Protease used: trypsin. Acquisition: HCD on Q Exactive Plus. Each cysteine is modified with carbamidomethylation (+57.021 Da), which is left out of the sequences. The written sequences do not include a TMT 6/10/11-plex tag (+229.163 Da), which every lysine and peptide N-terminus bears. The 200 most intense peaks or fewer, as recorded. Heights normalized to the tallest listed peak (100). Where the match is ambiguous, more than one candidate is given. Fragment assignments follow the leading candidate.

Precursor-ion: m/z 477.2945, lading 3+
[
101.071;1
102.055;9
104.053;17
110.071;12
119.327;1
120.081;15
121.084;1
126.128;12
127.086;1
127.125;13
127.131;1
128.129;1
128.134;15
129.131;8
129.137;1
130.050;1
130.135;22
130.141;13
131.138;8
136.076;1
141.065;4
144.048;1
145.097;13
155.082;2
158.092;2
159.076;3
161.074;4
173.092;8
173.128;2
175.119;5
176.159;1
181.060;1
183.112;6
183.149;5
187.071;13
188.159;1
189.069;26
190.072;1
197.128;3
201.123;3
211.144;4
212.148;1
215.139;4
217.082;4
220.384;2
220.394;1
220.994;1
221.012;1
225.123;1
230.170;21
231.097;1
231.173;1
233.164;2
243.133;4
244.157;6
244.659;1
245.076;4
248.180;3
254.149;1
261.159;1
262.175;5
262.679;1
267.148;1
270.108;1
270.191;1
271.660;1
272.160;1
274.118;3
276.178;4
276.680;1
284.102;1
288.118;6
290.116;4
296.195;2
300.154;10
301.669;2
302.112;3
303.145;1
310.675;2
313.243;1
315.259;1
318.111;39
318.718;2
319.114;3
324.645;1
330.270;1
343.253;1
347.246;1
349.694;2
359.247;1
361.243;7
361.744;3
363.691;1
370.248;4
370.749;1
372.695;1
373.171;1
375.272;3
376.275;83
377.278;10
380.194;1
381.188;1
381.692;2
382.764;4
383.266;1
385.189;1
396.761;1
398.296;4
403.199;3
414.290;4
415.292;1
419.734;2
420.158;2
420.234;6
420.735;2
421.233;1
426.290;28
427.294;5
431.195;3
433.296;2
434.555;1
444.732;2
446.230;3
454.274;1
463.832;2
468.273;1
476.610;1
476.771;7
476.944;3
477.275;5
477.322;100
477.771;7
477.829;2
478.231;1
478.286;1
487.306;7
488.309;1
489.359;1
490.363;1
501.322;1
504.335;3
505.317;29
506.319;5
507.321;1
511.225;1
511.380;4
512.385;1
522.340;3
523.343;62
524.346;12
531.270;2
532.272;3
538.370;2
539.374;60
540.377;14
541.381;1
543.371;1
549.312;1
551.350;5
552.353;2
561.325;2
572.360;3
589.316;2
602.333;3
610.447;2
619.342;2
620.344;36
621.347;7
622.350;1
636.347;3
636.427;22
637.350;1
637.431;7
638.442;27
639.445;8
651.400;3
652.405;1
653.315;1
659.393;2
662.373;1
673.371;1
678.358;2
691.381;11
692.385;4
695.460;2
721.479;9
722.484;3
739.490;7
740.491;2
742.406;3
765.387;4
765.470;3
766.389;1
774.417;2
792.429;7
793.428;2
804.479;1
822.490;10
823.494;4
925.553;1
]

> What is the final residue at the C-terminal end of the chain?
Lysine, K.

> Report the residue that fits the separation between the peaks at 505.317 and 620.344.
For a gap of 115.027, the match is aspartate (D), with residue mass 115.027.

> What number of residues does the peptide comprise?
9 residues long.

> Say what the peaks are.
immonium E at 102.055, reporter at 126.128, reporter at 127.125, reporter at 127.131, reporter at 128.129, reporter at 128.134, reporter at 129.131, reporter at 129.137, reporter at 130.135, reporter at 130.141, reporter at 131.138, internal TA-CO at 145.097, internal TA-H2O at 155.082, internal AD-CO at 159.076, internal TA at 173.092, internal VT-CO at 173.128, internal VT-H2O at 183.112, internal AD at 187.071, internal VT at 201.123, internal DE-CO at 217.082, intact tag at 230.170, intact tag 13C at 231.173, y2-H2O++ at 244.157, y2-H2O++ 13C at 244.659, internal DE at 245.076, internal VTA-H2O at 254.149, internal TAD-H2O at 270.108, internal VTA at 272.160, internal TAD at 288.118, y3-H2O++ at 301.669, y3++ at 310.675, y1-NH3 at 359.247, y1 at 376.275, y1 13C at 377.278, a2 at 398.296, b2 at 426.290, b2 13C at 427.294, y2-H2O at 487.306, y2-H2O 13C at 488.309, y2 at 505.317, y2 13C at 506.319, y2 13C2 at 507.321, a3 at 511.380, a3 13C at 512.385, b3 at 539.374, b3 13C at 540.377, b3 13C2 at 541.381, y3-H2O at 602.333, a4 at 610.447, y3 at 620.344, y3 13C at 621.347, y3 13C2 at 622.350, b4 at 638.442, b4 13C at 639.445, y4-H2O at 673.371, y4 at 691.381, y4 13C at 692.385, b5-H2O at 721.479, b5-H2O 13C at 722.484, b5 at 739.490, b5 13C at 740.491, y5-H2O at 774.417, y5 at 792.429, y5 13C at 793.428, b7 at 925.553

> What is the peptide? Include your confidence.
PVLVTADEK
Probability: 99%

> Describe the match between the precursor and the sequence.
Since the calculated m/z is 477.2937, the error works out to +1.6 ppm.